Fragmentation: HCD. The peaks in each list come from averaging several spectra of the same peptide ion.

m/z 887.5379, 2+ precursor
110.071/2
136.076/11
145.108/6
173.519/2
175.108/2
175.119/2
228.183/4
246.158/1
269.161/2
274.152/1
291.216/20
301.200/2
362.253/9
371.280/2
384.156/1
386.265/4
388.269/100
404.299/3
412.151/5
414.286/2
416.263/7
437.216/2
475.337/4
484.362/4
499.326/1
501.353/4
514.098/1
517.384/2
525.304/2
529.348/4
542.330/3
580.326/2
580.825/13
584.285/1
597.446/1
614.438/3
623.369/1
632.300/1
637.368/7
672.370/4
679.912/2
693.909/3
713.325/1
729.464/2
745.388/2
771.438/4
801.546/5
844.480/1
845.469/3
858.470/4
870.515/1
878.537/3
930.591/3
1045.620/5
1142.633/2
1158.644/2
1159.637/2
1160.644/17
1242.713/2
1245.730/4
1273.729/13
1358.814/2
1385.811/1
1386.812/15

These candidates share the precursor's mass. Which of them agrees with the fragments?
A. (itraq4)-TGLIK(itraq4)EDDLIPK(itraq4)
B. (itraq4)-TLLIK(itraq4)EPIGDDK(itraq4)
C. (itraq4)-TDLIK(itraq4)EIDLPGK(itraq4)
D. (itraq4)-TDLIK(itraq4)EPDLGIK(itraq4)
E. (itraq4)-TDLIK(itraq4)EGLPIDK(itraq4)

Answer: A

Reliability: very high, 99%
Fragment annotation: whole tag (145.108); b_1 (246.158); y_1 (291.216); y_2 (388.269); b_3 (416.263); y_3 (501.353); b_4 (529.348); b_8(2+) (580.825); y_4 (614.438); y_8(2+) (623.369); int(K(itraq4)EDD) (632.300); b_9(2+) (637.368); y_9(2+) (679.912); b_10(2+) (693.909); y_5 (729.464); b_5 (801.546); precursor-18(2+) (878.537); b_6 (930.591); b_7 (1045.620); b_8-18 (1142.633); b_8 (1160.644); y_8 (1245.730); b_9 (1273.729); y_9 (1358.814); b_10 (1386.812)